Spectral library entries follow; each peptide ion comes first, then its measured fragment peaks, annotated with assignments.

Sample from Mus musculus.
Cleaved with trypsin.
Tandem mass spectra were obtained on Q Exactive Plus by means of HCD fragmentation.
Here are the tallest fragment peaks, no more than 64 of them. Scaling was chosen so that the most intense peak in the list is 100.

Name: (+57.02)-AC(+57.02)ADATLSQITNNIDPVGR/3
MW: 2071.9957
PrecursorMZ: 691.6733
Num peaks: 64
146.092 6
147.113 5
175.119 7 y1
183.149 11
197.128 5
201.123 6
211.144 11
214.083 9
215.139 5
216.098 6
232.140 6 y2
240.170 41
243.133 8
254.149 5 internal-PVG
262.139 4
268.165 52
269.126 4
277.128 4
289.096 7 b2
291.125 9
301.188 5
333.669 14
347.667 18
381.250 7
390.212 5
404.209 13
428.261 60 y4
444.182 4
454.733 5
457.277 12
468.730 48
475.160 8 b4
518.265 14
543.289 13 y5
546.196 6 b5
581.242 39
629.234 18 b6-H2O
633.802 13
647.243 7 b6
656.374 7 y6
666.336 9
694.326 21
742.314 6 b7-H2O
770.416 7 y7
771.314 12
790.431 4
807.411 7
884.458 11 y8
928.362 5
936.453 15
943.373 24
968.475 5 y9-NH3
985.506 20 y9
998.563 16
999.565 64
1000.568 100
1035.520 6
1056.459 11
1098.586 6 y10
1112.653 8
1113.654 20
1120.490 5
1169.543 5
1266.597 27
Reliability: 85%

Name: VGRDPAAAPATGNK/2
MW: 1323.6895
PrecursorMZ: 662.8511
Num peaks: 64
110.071 11
112.087 9 immonium R-NH3
129.102 40 a2
130.086 8 y1-NH3
136.076 9
147.113 19 y1
158.092 8
159.076 6 internal-TG
169.097 7 internal-PA
175.119 78
187.107 9
201.087 18
215.102 10
226.118 11
230.111 10
244.129 8 y2-NH3
244.165 14
249.159 11
258.129 7
261.155 14 y2
273.117 8 internal-TGN
283.140 7
290.145 100
318.177 21 y3
331.209 7
338.078 16
345.140 10
355.161 14 internal-DPAA
359.156 14
369.187 28 internal-RDP
373.177 7
386.213 14
388.147 11
416.216 11
419.223 18 y4
426.200 7
428.224 30 b4
444.207 11
448.205 7
490.251 6
490.750 17
553.278 7
570.288 11 y6-NH3
576.290 7 y12-NH3(2+)
587.314 36 y6
596.317 6 b6
644.279 7
645.264 7
653.846 14 precursor-H2O(2+)
654.345 18 precursor-H2O(2+) iso1
654.837 6
658.354 10 y7
667.351 22 b7
704.350 9
710.392 22 a8
738.388 69 b8
878.484 13 a10
897.479 17 y10
906.477 17 b10
979.526 6 a11
1007.530 10 b11
1064.546 13 b12
1178.594 9 b13
1179.576 12
Reliability: 99%